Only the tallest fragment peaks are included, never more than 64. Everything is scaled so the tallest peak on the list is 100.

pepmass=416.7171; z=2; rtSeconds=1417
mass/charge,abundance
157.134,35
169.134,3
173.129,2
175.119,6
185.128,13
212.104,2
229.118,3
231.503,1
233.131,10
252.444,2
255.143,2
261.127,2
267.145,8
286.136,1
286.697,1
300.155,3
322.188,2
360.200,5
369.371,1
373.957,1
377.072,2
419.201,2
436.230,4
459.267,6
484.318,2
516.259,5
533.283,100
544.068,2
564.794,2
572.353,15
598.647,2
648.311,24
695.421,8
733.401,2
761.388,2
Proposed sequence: ALDPNFR
Chance of being right: 0.99
PTMs: none
Calculated mass: 831.4239 Da
Intensity explained: 74%
Bond coverage: 6 of 6
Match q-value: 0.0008
Peptide ends: one end was not made by the enzyme
Stretches of unproven order: none
Ions assigned:
175.119 y1
322.188 y2
436.230 y3
533.283 y4
267.145 y4++
648.311 y5
761.388 y6
185.128 b2
300.155 b3
419.201 y3-NH3
516.259 y4-NH3
157.134 a2
212.104 int PN
229.118 int LD

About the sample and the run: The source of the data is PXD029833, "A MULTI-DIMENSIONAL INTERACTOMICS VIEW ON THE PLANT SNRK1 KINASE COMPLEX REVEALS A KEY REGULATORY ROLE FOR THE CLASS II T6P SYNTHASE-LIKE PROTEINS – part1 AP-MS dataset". Sample origin: Arabidopsis thaliana. The study maps the protein interaction landscape of the plant SnRK1 kinase complex in Arabidopsis. This part holds affinity purification–mass spectrometry runs of GSrhino-tagged SnRK1 subunits and interactors, expressed in cell cultures or seedlings, with some experiments using DSP cross-linking or digitonin. The sample was digested using trypsin.